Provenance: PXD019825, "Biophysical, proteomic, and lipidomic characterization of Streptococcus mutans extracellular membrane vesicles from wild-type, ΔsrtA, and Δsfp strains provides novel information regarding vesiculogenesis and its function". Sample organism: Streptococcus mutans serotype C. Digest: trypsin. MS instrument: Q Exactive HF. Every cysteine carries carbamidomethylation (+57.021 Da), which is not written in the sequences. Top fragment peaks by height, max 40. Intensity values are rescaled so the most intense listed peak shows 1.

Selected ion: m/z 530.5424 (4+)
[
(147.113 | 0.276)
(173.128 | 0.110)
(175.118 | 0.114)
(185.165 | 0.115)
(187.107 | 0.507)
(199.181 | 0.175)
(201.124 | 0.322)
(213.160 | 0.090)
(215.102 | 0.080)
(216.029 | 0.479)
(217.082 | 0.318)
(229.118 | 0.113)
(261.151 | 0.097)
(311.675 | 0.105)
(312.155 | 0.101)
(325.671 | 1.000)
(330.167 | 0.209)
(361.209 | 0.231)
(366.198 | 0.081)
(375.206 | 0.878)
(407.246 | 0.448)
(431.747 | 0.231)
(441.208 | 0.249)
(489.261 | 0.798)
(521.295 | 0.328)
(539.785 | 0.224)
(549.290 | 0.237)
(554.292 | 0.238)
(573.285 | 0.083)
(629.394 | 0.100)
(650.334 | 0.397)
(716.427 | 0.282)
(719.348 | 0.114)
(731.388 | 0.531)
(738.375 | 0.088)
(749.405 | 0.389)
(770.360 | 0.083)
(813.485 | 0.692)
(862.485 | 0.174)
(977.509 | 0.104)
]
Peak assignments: y1 147.113; y5 629.394; y6 716.427; y7 813.485; y7 2+ 407.246; b5 521.295; b5 2+ 261.151; b6 650.334; b6 2+ 325.671; b7 749.405; b7 2+ 375.206; b8 862.485; b8 2+ 431.747; b9 977.509; b9 2+ 489.261; b10 2+ 539.785; b7-H2O 731.388; b7-H2O 2+ 366.198; VI-CO internal 185.165; EV-CO internal 201.124; VI internal 213.160; DT internal 217.082; EV internal 229.118; IDT-H2O internal 312.155; IDT internal 330.167; PSQQ internal 441.208; PSQQI internal 554.292
Putative IDs:
1) RAVGHEVIDTLDPSQQIIK (confidence 99%)
Theoretical neutral mass: 2118.1433 Da; Precursor mass error: -1.3 ppm; From protein: Signal recognition particle protein (ffh, Q54431); Protein positions: 59-77; Organism: Streptococcus mutans; Precursor neutral mass: 2118.140 Da; Residues whose order the peaks leave open: R1-H5, L11-D12, Q15-I18